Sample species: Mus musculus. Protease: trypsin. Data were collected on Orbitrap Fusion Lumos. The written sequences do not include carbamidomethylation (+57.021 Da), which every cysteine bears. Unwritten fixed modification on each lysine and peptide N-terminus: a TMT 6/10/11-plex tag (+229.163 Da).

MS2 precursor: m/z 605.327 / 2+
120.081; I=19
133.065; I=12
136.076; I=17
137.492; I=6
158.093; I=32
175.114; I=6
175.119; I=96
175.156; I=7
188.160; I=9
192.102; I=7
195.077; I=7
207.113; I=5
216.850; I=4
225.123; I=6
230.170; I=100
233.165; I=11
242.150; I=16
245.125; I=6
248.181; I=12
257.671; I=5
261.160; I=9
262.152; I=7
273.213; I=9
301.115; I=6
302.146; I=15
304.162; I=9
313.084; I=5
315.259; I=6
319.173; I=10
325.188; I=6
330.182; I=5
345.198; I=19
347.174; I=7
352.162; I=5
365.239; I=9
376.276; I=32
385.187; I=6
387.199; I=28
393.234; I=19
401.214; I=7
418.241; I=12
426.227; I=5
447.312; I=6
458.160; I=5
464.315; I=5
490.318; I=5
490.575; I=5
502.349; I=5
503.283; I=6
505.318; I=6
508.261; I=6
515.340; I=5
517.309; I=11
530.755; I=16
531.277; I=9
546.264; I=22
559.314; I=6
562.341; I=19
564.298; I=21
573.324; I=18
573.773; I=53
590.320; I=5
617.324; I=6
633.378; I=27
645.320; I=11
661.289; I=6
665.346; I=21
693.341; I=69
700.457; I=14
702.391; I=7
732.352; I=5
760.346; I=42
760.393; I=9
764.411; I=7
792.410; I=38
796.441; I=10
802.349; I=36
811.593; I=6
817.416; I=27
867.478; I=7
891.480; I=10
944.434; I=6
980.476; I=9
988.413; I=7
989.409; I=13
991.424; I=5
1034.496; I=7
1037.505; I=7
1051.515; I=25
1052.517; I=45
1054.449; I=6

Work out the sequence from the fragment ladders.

Since the precursor at m/z 605.327 has charge 2+, its neutral mass is 1208.639 Da.

y ions read from the C-terminal end; the starting point is water plus a proton (19.018):
y1 175.119: +156.101 = R
y2 262.152: +87.033 = S
y3 319.173: +57.021 = G
y4 418.241: +99.068 = V
y5 517.309: +99.068 = V
y7 760.393: +243.084 = perhaps D + Q, or E + N, or G + W (order unknown)
y8 817.416: +57.023 = G
MH+ - last y ion: 392.23 = Y with the terminal +229.16

b ions, from the N-terminus, starting at a proton (1.007):
b1 393.234: +392.227 = Y with the terminal +229.16
b3 564.298: +171.064 = perhaps G + N (order unknown)
b4 693.341: +129.043 = E
b5 792.410: +99.069 = V
b6 891.480: +99.070 = V
The last b ion falls 300.16 short of MH+ minus water, which corresponds to residues left unassigned

Given the precursor mass, the b ion at 564.298 and the y ion at 760.393 break bonds that are 114.04 apart: N

The peptide matched here is YGNEVVGSR; its mass is calculated as 1208.635 Da.

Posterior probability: 99%
Marked peaks:
- y1, 175.119
- y2, 262.152
- y3, 319.173
- y4, 418.241
- y5, 517.309
- y7, 760.393
- y8, 817.416
- b1, 393.234
- b3, 564.298
- b4, 693.341
- b5, 792.410
- b6, 891.480
- y1-17, 158.093
- y2-17, 245.125
- y3-17, 302.146
- y4-17, 401.214
- a1, 365.239
- a4, 665.346
- a5, 764.411
- int. GNE, 301.115
- imm(Y), 136.076
- tag ion, 230.170